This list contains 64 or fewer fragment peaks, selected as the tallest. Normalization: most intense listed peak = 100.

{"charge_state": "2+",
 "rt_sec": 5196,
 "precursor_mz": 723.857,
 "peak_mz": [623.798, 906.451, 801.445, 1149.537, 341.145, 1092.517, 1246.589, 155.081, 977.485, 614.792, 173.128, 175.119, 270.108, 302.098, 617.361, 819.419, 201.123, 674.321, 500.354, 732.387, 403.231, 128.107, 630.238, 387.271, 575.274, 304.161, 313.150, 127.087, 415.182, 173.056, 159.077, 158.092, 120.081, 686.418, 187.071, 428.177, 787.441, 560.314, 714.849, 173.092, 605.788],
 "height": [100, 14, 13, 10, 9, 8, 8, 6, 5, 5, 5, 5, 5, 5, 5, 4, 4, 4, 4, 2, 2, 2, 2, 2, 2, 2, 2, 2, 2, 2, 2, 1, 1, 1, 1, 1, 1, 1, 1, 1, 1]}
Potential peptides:
* VTPGN[+0.9840]ASSDTIVER (confidence 99%)
Molecular formula: C59H99N17O25
Bonds covered: 12 of 13
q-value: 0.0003
Residues whose order the peaks leave open: T10-I11
Marked peaks: 175.119: y1, 304.161: y2, 403.231: y3, 617.361: y5, 732.387: y6, 819.419: y7, 906.451: y8, 977.485: y9, 1092.517: y10, 1149.537: y11, 575.274: y11^2, 1246.589: y12, 623.798: y12^2, 674.321: y13^2, 201.123: b2, 158.092: y1-NH3, 614.792: y12-H2O^2, 173.128: a2, 714.849: p-H2O^2, 127.087: int(PG-CO), 155.081: int(PG), 159.077: int(AS), 173.056: int(GN[+0.9840]), 187.071: int(N[+0.9840]A), 270.108: int(PGN[+0.9840]), 341.145: int(PGN[+0.9840]A), 428.177: int(PGN[+0.9840]AS)

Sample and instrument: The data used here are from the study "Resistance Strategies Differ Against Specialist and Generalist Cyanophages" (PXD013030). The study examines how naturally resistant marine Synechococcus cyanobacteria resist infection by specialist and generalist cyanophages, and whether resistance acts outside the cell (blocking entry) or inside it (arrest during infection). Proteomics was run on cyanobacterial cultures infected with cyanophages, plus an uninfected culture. Sample conditions: organism: Synechococcus; treatment: cyanophage infection. The proteins had been digested by trypsin. Mass spectrometer: Q Exactive. Fragmentation method: HCD.